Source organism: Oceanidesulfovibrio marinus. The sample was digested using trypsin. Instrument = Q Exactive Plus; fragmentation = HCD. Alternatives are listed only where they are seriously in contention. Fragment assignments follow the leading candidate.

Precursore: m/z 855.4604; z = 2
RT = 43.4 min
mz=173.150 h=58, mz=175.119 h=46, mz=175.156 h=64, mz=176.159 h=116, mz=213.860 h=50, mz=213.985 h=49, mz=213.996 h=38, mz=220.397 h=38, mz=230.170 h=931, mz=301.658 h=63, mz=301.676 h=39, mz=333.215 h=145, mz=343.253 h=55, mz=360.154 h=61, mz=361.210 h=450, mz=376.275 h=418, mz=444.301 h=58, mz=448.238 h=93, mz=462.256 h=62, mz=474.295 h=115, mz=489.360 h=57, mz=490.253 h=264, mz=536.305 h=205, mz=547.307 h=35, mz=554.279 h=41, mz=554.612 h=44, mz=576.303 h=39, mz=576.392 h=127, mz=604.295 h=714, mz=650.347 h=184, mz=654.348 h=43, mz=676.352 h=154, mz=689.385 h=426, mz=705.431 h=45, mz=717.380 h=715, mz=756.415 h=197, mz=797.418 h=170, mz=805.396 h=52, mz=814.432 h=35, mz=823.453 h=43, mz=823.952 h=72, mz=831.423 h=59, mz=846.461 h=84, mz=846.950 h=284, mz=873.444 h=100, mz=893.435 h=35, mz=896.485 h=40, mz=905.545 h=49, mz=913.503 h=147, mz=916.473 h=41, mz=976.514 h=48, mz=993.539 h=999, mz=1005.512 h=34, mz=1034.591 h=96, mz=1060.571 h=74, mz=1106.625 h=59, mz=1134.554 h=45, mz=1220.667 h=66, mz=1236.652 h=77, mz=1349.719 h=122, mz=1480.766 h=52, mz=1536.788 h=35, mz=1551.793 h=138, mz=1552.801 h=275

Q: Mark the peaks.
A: 376.275 -> y1+ +K[+229.1629] | 536.305 -> y2+ +C[+57.0215] | 650.347 -> y3+ +N | 797.418 -> y4+ +F | 896.485 -> y5+ +V | 993.539 -> y6+ +P | 1106.625 -> y7+ +I | 1220.667 -> y8+ +N | 1349.719 -> y9+ +E | 361.210 -> b1+ +[+229.1629]-M | 490.253 -> b2+ +E | 604.295 -> b3+ +N | 717.380 -> b4+ +I | 814.432 -> b5+ +P | 913.503 -> b6+ +V | 1060.571 -> b7+ +F | 976.514 -> y6-NH3+ | 333.215 -> a1+ | 462.256 -> a2+ | 576.303 -> a3+ | 689.385 -> a4+ | 846.461 -> p-H2O++ | 846.950 -> p-NH3++ | 230.170 -> tag ion

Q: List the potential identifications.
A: [+229.1629]-MENIPVFNC[+57.0215]K[+229.1629]
Certainty: secure
Not ruled out: none in contention

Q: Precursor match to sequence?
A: Error +0.9 ppm vs. calculated m/z 855.4596.